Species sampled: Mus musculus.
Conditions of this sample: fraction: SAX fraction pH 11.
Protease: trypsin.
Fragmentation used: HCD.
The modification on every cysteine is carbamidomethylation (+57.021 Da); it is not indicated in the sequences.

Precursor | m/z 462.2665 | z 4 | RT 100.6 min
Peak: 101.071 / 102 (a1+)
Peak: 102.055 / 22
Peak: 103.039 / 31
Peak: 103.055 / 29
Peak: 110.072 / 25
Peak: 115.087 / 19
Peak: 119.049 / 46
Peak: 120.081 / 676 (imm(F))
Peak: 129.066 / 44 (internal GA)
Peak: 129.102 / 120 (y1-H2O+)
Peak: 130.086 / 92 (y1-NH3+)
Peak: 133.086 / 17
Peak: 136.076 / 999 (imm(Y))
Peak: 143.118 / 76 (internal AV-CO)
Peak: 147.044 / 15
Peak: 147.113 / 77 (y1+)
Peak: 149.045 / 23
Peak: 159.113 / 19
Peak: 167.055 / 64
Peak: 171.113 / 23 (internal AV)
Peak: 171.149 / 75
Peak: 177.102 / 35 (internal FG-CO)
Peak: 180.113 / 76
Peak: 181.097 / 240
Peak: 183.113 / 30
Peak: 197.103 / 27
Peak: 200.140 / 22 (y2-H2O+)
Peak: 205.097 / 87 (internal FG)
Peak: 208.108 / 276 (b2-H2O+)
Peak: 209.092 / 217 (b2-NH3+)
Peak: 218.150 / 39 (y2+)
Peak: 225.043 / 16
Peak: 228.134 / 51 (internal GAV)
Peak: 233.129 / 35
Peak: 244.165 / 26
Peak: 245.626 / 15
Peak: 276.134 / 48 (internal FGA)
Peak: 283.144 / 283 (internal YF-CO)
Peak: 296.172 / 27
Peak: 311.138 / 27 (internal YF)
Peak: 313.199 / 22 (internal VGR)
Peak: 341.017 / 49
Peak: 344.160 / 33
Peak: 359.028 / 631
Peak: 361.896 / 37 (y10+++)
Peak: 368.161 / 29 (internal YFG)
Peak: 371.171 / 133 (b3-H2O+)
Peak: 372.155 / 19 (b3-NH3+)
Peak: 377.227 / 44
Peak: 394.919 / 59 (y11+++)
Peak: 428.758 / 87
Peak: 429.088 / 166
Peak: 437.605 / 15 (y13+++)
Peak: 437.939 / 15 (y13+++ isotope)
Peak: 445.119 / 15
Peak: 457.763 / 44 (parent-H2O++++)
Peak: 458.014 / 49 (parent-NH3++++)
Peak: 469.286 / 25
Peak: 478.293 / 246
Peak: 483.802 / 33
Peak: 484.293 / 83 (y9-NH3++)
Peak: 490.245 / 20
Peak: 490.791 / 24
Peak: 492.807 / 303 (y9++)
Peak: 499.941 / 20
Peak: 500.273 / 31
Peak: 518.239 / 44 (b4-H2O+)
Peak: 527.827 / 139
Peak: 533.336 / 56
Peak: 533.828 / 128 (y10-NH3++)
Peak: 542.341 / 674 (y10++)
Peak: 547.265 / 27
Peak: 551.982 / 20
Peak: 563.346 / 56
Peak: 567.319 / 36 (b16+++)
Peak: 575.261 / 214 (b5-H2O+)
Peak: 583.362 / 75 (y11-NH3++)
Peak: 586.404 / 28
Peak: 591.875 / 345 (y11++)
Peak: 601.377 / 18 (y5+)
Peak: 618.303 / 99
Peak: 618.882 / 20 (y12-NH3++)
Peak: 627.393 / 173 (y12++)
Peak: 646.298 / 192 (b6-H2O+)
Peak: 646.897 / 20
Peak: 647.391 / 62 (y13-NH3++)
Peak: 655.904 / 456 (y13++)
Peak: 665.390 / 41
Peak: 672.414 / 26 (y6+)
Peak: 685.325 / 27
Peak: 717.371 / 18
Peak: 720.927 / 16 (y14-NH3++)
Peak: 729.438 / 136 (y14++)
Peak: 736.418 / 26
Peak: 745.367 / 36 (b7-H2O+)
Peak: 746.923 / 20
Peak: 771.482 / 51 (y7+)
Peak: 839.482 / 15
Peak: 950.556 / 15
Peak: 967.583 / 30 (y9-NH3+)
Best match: QPYFGAVVGRVANRIAK
Est. probability: 99%
Other candidates: none in contention
Mods: none
Formula: C84H136N26O21
Precursor mass error: -0.2 ppm
Intensity explained: 70%
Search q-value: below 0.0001
Source protein: Galactose mutarotase (Galm, Q8K157)
Residues: 69-85
Stretches of unproven order: Q1-Y3, G9-R10, N13-I15